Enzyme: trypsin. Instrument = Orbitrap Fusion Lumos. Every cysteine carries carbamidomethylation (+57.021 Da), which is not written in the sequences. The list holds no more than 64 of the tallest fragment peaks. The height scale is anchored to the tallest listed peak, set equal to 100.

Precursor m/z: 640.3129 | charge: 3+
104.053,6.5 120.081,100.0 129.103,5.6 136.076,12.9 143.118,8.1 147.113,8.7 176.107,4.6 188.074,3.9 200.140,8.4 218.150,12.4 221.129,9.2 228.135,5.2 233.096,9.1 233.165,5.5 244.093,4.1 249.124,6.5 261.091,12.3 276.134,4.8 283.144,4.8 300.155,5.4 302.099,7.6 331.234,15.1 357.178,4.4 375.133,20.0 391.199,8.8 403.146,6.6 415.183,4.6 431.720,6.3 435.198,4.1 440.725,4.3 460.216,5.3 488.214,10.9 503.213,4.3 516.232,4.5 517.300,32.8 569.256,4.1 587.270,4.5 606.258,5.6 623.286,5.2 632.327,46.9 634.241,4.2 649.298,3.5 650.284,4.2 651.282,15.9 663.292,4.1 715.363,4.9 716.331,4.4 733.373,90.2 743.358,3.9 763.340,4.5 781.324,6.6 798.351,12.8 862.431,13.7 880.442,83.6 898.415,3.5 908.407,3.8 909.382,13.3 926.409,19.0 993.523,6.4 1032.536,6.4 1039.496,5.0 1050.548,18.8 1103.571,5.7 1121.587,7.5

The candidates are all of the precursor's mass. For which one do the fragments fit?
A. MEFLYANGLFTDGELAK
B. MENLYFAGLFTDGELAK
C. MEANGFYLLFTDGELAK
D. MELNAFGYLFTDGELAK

Candidate B.

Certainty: near certain
Ion assignments: 104.053 [immonium M]; 120.081 [immonium F]; 129.103 [y1-H2O]; 136.076 [immonium Y]; 147.113 [y1]; 200.140 [y2-H2O]; 218.150 [y2]; 221.129 [internal-FT-CO]; 228.135 [internal-NL]; 233.096 [a2]; 244.093 [internal-EN]; 249.124 [internal-FT]; 261.091 [b2]; 276.134 [internal-FAG]; 300.155 [internal-GEL]; 302.099 [internal-DGE]; 331.234 [y3]; 357.178 [internal-ENL]; 375.133 [b3]; 391.199 [internal-NLY]; 403.146 [internal-TDGE]; 415.183 [internal-DGEL]; 431.720 [y8-H2O++]; 440.725 [y8++]; 488.214 [b4]; 517.300 [y5]; 623.286 [a5]; 632.327 [y6]; 651.282 [b5]; 715.363 [y7-H2O]; 733.373 [y7]; 781.324 [b6-NH3]; 798.351 [b6]; 862.431 [y8-H2O]; 880.442 [y8]; 898.415 [a8]; 908.407 [b8-H2O]; 909.382 [b8-NH3]; 926.409 [b8]; 993.523 [y9]; 1032.536 [y10-H2O]; 1039.496 [b9]; 1050.548 [y10]; 1103.571 [y11-H2O]; 1121.587 [y11]